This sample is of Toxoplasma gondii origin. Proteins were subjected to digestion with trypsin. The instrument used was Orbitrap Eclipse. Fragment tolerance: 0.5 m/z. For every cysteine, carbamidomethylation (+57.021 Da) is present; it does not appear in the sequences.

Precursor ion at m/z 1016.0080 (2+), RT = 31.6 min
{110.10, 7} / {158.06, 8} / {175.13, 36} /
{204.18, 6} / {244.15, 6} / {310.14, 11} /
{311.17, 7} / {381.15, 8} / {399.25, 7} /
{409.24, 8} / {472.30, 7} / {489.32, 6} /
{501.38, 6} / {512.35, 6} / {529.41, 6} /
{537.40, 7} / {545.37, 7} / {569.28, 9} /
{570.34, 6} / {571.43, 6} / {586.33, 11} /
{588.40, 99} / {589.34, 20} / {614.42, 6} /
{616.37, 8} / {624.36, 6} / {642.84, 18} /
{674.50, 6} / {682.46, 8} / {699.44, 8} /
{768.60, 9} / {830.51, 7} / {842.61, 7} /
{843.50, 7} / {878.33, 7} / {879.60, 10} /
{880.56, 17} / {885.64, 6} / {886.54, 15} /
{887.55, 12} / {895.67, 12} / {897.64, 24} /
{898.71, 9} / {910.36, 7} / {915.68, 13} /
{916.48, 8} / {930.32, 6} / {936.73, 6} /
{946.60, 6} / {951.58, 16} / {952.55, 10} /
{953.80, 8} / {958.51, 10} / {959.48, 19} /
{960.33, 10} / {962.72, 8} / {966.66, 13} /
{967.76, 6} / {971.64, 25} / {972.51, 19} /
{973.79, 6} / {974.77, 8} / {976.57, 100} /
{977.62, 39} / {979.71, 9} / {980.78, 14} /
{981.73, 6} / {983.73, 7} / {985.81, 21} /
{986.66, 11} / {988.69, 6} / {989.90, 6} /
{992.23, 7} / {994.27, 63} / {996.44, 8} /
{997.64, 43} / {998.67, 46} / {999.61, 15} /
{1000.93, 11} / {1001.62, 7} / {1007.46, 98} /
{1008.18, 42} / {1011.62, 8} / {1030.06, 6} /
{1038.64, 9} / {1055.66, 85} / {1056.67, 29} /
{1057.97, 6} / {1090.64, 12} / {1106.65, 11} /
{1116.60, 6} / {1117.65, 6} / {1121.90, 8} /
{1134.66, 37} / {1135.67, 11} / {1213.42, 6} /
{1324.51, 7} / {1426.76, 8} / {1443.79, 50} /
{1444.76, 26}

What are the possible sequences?
1. RTGTLSTGSDGTPPDVQSVR (99%)

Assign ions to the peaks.
175.13 y1 | 489.32 y4 | 588.40 y5 | 897.64 y8 | 998.67 y9 | 1055.66 y10 | 529.41 b5 | 976.57 b10 | 1134.66 b12 | 1443.79 b15 | 472.30 y4-NH3 | 571.43 y5-NH3 | 880.56 y8-NH3 | 1038.64 y10-NH3 | 399.25 b4-NH3 | 512.35 b5-NH3 | 699.44 b7-H2O | 843.50 b9-H2O | 958.51 b10-H2O | 959.48 b10-NH3 | 1116.60 b12-H2O | 1426.76 b15-NH3 | 501.38 a5 | 1106.65 a12 | 879.60 y8-H2O or b18^2 | 1007.46 prec-H2O^2 | 589.34 y5+i | 898.71 y8+i | 960.33 b10-NH3+i | 977.62 b10+i | 999.61 y9+i | 1056.67 y10+i | 1135.67 b12+i | 1444.76 b15+i

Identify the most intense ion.
Peak at m/z 976.57, assigned b10: the first 10 residues (RTGTLSTGSD), charge 1+.

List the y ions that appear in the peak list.
y1, y4, y5, y8, y9 and y10.